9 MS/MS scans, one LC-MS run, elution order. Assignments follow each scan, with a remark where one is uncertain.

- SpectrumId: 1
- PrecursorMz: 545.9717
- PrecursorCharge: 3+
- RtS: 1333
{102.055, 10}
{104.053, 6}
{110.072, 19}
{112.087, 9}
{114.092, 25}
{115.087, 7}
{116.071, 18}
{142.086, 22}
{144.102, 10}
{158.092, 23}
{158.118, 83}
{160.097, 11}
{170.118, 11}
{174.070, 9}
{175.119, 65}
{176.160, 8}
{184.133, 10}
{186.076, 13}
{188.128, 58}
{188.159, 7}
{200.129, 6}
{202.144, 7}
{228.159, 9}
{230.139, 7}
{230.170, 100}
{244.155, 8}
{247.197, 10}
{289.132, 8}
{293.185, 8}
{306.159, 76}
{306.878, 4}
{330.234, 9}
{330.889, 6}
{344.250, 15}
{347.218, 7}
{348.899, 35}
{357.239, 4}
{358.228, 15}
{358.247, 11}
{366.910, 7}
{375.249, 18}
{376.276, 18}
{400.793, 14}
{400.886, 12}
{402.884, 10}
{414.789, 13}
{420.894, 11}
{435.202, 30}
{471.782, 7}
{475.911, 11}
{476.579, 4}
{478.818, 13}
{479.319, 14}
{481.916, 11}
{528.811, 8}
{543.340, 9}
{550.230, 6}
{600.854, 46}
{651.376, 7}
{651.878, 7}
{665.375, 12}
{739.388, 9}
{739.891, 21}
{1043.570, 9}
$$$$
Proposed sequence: (tmt)-QK(tmt)LQEDEMR via the M+1 peak
ID confidence: firm
Modified residues: a TMT 6/10/11-plex tag on the N-terminus and a TMT 6/10/11-plex tag on K2 | Elemental formula: C63[13C]8H121N17[15N]2O22S | Calculated monoisotopic mass: 1633.8863 Da | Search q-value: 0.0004 | Species: Mus musculus | Observed mass: 1634.893 Da (M+1 peak) | Order not fixed by the main ion series: none
Ions assigned: 102.055 is immonium E, 104.053 is immonium M, 112.087 is immonium R-NH3, 158.092 is y(1)-NH3, 175.119 is y(1), 230.170 is cleaved tag, 289.132 is y(2)-NH3, 306.159 is y(2), 330.234 is a(1), 358.228 is b(1), 358.247 is b(2)^2+, 414.789 is b(3)^2+, 435.202 is y(3), 478.818 is b(4)^2+, 479.319 is b(4)^2+ isotope, 543.340 is b(5)^2+, 550.230 is y(4), 600.854 is b(6)^2+, 665.375 is b(7)^2+

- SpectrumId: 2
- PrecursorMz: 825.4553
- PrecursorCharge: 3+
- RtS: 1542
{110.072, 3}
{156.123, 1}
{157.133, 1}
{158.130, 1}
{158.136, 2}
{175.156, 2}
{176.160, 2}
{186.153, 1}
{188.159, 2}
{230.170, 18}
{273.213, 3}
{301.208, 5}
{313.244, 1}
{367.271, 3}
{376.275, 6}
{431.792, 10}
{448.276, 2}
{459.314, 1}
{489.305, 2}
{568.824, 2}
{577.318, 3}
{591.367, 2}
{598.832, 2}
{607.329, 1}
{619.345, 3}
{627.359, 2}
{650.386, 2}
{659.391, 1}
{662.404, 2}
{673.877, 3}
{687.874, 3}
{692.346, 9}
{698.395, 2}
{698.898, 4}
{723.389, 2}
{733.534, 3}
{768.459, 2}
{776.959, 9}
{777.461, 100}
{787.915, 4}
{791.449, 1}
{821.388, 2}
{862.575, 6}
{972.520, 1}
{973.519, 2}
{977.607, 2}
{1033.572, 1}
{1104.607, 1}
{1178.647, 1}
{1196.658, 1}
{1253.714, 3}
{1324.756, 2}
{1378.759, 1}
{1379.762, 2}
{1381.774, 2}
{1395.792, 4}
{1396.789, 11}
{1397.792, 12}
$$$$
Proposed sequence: (tmt)-VK(tmt)AEVAAGDHPTDAEM(ox)K(tmt) via the M+2 peak
ID confidence: tentative
Observed mass: 2473.344 Da (M+2 peak)
Ions assigned: 110.072 is immonium H, 230.170 is cleaved tag, 376.275 is y(1), 459.314 is y(2)-CH4SO, 650.386 is b(9)^2+, 659.391 is y(4)-CH4SO, 723.389 is y(4), 821.388 is y(5)-NH3, 972.520 is y(7)-CH4SO, 973.519 is y(7)-CH4SO isotope

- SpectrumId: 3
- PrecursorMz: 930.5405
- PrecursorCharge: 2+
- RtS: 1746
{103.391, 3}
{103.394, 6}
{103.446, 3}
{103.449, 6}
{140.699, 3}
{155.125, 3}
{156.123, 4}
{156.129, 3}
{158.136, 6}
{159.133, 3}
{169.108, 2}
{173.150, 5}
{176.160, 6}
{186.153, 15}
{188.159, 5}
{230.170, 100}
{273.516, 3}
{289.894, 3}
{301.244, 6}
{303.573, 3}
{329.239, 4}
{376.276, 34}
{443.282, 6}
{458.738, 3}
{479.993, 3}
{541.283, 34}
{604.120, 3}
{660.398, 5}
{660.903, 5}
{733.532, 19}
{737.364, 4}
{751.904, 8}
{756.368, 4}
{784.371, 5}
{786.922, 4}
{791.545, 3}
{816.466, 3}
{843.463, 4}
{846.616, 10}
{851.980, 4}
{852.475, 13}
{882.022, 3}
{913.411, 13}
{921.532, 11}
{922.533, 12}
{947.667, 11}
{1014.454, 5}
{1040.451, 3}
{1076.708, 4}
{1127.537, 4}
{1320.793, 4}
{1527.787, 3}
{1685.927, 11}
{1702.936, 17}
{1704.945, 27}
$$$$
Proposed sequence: (tmt)-VD(-h2o)DNEETIK(tmt)K(tmt)
ID confidence: tentative
Not ruled out: (tmt)-VDD(-h2o)NEETIK(tmt)K(tmt) (tentative)
Species: Mus musculus | Observed mass: 1859.066 Da
Ions assigned, taking the likeliest candidate: 230.170 is cleaved tag, 301.244 is a(1), 329.239 is b(1), 376.276 is y(1), 541.283 is b(3), 660.398 is y(7)^2+, 660.903 is y(7)^2+ isotope, 733.532 is y(2), 756.368 is a(5), 784.371 is b(5), 846.616 is y(3), 913.411 is b(6), 921.532 is parent-H2O^2+, 947.667 is y(4), 1014.454 is b(7), 1076.708 is y(5), 1127.537 is b(8)

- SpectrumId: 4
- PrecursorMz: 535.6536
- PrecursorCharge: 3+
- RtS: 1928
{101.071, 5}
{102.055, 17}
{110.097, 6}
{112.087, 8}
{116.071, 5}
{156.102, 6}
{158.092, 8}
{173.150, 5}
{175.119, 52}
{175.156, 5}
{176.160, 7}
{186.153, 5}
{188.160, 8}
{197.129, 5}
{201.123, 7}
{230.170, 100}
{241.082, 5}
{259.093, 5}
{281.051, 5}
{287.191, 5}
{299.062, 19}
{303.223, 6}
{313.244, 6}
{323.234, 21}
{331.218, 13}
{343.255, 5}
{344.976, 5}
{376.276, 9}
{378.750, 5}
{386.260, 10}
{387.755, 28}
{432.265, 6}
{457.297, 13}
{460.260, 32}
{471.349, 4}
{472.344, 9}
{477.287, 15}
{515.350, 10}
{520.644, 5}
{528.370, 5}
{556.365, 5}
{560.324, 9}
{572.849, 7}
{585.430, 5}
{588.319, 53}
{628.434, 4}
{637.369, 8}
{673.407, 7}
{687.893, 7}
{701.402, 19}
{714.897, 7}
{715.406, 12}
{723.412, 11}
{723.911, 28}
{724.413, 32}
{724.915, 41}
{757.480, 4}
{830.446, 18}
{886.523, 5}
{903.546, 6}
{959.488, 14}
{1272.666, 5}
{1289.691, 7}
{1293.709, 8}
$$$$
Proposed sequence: (tmt)-DSLREELRK(tmt) via the M+1 peak
ID confidence: tentative
Not ruled out: (tmt)-EEITQLK(tmt)ER via the M+1 peak (speculative)
Observed mass: 1603.939 Da (M+1 peak)
Ions assigned, taking the likeliest candidate: 102.055 is immonium E, 112.087 is immonium R-NH3, 230.170 is cleaved tag, 323.234 is y(3)^2+, 376.276 is y(1), 378.750 is y(4)-H2O^2+, 387.755 is y(4)^2+, 515.350 is y(2)-NH3, 628.434 is y(3)-NH3, 757.480 is y(4)-NH3, 886.523 is y(5)-NH3, 903.546 is y(5)

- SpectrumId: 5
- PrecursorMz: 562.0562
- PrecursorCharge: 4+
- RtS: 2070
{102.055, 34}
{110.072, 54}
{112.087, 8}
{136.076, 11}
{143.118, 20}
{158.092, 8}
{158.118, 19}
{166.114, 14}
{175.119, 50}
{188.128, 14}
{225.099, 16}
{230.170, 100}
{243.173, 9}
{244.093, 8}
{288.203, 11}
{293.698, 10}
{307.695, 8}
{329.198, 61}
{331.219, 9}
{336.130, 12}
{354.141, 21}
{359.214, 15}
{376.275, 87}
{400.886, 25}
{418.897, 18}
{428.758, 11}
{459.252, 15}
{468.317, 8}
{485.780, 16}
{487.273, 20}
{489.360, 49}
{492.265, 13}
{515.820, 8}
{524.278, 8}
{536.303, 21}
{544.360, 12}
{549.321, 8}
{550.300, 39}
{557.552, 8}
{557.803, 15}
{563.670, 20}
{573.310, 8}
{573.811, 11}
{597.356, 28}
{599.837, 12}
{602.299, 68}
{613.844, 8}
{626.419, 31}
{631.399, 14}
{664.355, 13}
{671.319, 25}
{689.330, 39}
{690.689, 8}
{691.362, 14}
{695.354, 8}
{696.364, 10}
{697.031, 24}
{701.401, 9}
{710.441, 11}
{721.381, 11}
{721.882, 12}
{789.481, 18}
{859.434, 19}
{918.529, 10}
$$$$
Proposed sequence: (tmt)-EQDSLGLESHEYHIK(tmt) via the M+2 peak
ID confidence: good
Modified residues: a TMT 6/10/11-plex tag on the N-terminus and a TMT 6/10/11-plex tag on K15 | Elemental formula: C93[13C]8H157N23[15N]2O32 | Calculated monoisotopic mass: 2242.1636 Da | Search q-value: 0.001 | Species: Mus musculus | Observed mass: 2244.196 Da (M+2 peak) | Order not fixed by the main ion series: L7-H10
Ions assigned: 102.055 is immonium E, 110.072 is immonium H, 136.076 is immonium Y, 230.170 is cleaved tag, 331.219 is a(1), 336.130 is ESH-H2O internal, 354.141 is ESH internal, 359.214 is b(1), 376.275 is y(1), 487.273 is b(2), 489.360 is y(2), 602.299 is b(3), 626.419 is y(3), 671.319 is b(4)-H2O, 689.330 is b(4), 721.381 is y(10)^2+, 721.882 is y(10)^2+ isotope, 789.481 is y(4), 859.434 is b(6), 918.529 is y(5)

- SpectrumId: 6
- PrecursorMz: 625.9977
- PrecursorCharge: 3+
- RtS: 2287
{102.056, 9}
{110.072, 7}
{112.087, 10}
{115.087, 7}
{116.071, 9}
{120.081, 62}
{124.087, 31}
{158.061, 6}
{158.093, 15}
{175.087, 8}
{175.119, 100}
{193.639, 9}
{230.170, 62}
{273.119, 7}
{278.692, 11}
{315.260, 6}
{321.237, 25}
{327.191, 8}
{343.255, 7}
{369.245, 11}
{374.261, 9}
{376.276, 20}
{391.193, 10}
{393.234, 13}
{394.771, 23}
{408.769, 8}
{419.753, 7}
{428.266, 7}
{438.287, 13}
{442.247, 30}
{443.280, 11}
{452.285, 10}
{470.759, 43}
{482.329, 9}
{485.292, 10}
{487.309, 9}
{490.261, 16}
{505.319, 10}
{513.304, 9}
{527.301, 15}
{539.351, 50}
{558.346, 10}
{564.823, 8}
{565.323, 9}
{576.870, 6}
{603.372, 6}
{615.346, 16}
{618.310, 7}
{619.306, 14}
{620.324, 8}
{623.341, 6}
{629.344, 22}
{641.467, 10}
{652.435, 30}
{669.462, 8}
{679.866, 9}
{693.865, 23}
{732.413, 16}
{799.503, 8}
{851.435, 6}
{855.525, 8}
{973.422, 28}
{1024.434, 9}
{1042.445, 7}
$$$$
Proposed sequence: (tmt)-RIGIFSE(-h2o)NEEVTDR
ID confidence: tentative
Not ruled out: (tmt)-RIGIFS(-h2o)ENEEVTDR (speculative); (tmt)-RIGIFSENE(-h2o)EVTDR (speculative)
Species: Mus musculus | Observed mass: 1874.971 Da
Ions assigned, taking the likeliest candidate: 102.056 is immonium E, 112.087 is immonium R-NH3, 120.081 is immonium F, 158.093 is y(1)-NH3, 175.119 is y(1), 193.639 is b(1)^2+, 230.170 is cleaved tag, 273.119 is y(2)-NH3, 278.692 is b(3)^2+, 391.193 is y(3), 408.769 is b(5)^2+, 443.280 is b(6)-H2O^2+, 452.285 is b(6)^2+, 482.329 is b(2)-NH3, 490.261 is y(4), 539.351 is b(3)-NH3, 564.823 is b(8)^2+, 565.323 is b(8)^2+ isotope, 619.306 is y(5), 620.324 is parent-NH3^3+, 629.344 is b(9)^2+, 641.467 is a(4), 652.435 is b(4)-NH3, 669.462 is b(4), 693.865 is b(10)^2+, 799.503 is b(5)-NH3, 851.435 is b(13)^2+, 973.422 is y(8), 1042.445 is y(9)-H2O

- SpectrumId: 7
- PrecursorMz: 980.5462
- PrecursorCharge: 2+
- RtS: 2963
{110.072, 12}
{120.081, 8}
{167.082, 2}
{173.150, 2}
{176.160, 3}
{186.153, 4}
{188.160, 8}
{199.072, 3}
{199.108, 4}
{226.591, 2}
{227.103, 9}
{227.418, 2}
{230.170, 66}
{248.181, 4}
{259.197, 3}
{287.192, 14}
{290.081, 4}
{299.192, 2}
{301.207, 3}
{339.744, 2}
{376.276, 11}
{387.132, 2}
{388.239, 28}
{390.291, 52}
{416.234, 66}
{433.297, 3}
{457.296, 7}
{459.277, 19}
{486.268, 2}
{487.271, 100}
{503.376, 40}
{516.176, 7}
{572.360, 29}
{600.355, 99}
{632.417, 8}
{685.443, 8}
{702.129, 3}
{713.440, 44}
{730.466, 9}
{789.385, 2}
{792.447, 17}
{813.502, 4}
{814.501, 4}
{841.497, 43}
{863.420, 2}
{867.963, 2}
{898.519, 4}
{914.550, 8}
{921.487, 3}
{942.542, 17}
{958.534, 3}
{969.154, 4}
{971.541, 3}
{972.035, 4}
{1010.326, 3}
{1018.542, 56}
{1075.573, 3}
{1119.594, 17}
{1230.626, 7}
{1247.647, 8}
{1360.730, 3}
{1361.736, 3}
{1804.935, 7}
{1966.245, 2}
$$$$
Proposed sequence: unassigned
Observed mass: 1959.078 Da

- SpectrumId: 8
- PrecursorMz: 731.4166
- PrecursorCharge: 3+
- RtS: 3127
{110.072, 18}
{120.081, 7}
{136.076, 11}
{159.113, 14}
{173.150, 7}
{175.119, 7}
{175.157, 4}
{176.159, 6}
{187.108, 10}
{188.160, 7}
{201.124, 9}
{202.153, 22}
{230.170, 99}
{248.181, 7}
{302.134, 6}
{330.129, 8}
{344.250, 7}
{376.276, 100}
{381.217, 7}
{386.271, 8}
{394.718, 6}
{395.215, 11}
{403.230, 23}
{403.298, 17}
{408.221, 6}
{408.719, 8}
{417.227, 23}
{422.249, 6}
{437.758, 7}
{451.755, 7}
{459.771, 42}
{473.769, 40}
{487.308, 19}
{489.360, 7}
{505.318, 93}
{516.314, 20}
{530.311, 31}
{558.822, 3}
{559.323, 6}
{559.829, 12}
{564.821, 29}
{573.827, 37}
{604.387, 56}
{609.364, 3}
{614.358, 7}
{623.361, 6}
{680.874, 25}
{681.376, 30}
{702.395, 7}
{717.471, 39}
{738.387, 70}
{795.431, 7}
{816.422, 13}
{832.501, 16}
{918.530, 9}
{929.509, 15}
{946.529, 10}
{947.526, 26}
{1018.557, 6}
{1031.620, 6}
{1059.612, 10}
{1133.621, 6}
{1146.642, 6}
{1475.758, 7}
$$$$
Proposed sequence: (tmt)-RW(diox)QTLLSVDDLVEK(tmt)
ID confidence: good
Modified residues: a TMT 6/10/11-plex tag on the N-terminus, dioxidation on W2 and a TMT 6/10/11-plex tag on K14 | Elemental formula: C92[13C]8H164N22[15N]2O30 | Calculated monoisotopic mass: 2191.2254 Da | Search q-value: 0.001 | Species: Mus musculus | Observed mass: 2191.228 Da | Order not fixed by the main ion series: W2-T4
Ions assigned: 159.113 is SV-CO internal, 187.108 is SV internal, 201.124 is LS internal, 230.170 is cleaved tag, 302.134 is SVD internal, 330.129 is VDD internal, 376.276 is y(1), 386.271 is b(1), 408.221 is b(4)-H2O^2+, 417.227 is b(4)^2+, 473.769 is b(5)^2+, 487.308 is y(2)-H2O, 505.318 is y(2), 530.311 is b(6)^2+, 564.821 is b(7)-H2O^2+, 573.827 is b(7)^2+, 604.387 is y(3), 614.358 is b(8)-H2O^2+, 623.361 is b(8)^2+, 680.874 is b(9)^2+, 681.376 is b(9)^2+ isotope, 717.471 is y(4), 738.387 is b(10)^2+, 816.422 is b(4)-NH3, 832.501 is y(5), 918.530 is a(5), 929.509 is b(5)-NH3, 946.529 is b(5), 947.526 is y(6), 1031.620 is a(6), 1059.612 is b(6), 1133.621 is y(8), 1146.642 is b(7), 1475.758 is b(10)

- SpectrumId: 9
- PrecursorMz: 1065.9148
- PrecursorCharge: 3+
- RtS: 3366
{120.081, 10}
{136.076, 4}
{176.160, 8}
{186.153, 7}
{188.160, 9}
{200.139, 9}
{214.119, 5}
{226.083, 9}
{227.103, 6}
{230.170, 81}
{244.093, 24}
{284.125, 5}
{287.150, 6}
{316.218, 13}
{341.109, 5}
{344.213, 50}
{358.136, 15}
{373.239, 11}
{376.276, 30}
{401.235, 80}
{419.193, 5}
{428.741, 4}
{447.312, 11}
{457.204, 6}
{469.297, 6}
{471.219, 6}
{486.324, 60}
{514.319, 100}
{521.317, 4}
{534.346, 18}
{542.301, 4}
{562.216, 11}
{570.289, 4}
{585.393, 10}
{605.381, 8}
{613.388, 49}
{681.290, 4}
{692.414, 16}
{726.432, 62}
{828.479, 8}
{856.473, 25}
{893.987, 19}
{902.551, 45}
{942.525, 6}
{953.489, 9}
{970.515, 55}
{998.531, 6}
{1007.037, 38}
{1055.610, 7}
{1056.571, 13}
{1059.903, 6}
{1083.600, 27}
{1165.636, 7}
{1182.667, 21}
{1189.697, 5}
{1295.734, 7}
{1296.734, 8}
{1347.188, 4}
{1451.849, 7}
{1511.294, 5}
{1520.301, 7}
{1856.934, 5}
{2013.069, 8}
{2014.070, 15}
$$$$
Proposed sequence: (tmt)-NGIVNENIVPEGYDFVFRPISASAK(tmt) via the M+1 peak
ID confidence: firm
Modified residues: a TMT 6/10/11-plex tag on the N-terminus and a TMT 6/10/11-plex tag on K25 | Elemental formula: C140[13C]8H230N34[15N]2O42 | Calculated monoisotopic mass: 3193.7177 Da | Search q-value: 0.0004 | Species: Mus musculus | Observed mass: 3194.723 Da (M+1 peak) | Order not fixed by the main ion series: N5-E6, P10-E11, G12-D14, F15-R18, P19-I20
Ions assigned: 120.081 is immonium F, 136.076 is immonium Y, 214.119 is VN internal, 226.083 is NE-H2O internal, 227.103 is PE internal, 230.170 is cleaved tag, 244.093 is NE internal, 284.125 is PEG internal, 316.218 is a(1), 344.213 is b(1), 358.136 is NEN internal, 373.239 is a(2), 376.276 is y(1), 401.235 is b(2), 447.312 is y(2), 457.204 is VNEN internal, 471.219 is NENI internal, 486.324 is a(3), 514.319 is b(3), 521.317 is y(8)-NH3^2+, 534.346 is y(3), 562.216 is PEGYD internal, 585.393 is a(4), 605.381 is y(4), 613.388 is b(4), 692.414 is y(5), 726.432 is y(11)^2+, 828.479 is a(6), 856.473 is b(6), 893.987 is y(14)^2+, 902.551 is y(7), 942.525 is a(7), 953.489 is b(7)-NH3, 970.515 is b(7), 998.531 is y(16)-NH3^2+, 1007.037 is y(16)^2+, 1055.610 is a(8), 1056.571 is y(17)^2+, 1059.903 is parent-NH3^3+, 1083.600 is b(8), 1165.636 is b(9)-NH3, 1182.667 is b(9), 1451.849 is y(11), 2013.069 is y(16), 2014.070 is y(16) isotope

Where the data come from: The sample is from Mus musculus. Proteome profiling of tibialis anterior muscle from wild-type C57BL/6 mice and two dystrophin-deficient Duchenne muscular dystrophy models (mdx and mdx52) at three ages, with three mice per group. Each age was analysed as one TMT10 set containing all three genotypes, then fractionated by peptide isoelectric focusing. The sample: strain: C57BL/6 background; material: tibialis anterior muscle; health: mixed: healthy and Duchenne muscular dystrophy models; multiplexed genotypes: wild type, mdx, mdx52 (3 mice each); fraction: IEF fraction 66. The peptides come from proteins digested with trypsin. Data were collected with HCD fragmentation on Q Exactive.